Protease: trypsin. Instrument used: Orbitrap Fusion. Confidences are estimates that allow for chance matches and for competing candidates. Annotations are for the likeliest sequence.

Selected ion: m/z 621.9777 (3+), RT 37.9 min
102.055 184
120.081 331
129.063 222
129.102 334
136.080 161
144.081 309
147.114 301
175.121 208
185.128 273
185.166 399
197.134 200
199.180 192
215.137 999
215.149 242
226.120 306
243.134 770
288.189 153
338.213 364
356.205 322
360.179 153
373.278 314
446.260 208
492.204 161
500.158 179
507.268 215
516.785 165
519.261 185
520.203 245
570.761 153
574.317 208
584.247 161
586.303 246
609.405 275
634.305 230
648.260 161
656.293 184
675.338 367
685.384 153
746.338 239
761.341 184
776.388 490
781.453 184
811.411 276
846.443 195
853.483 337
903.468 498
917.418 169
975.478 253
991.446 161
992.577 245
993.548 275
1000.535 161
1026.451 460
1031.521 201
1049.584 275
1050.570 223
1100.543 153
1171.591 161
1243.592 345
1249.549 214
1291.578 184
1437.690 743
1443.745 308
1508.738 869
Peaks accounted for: a1 (102.055), y1-H2O (129.102), y1 (147.114), a2 (215.137), b2 (243.134), b3-H2O (338.213), y3 (373.278), y10-NH3++ (516.785), y5 (609.405), b15++ (746.338), y7 (781.453), y16++ (811.411), y10 (1049.584), y14 (1437.690), y15 (1508.738)
Best hit: EIIAGNGC(cam)GPNGDHVLLK - highly likely, 90%
Observed mass: 1862.911 Da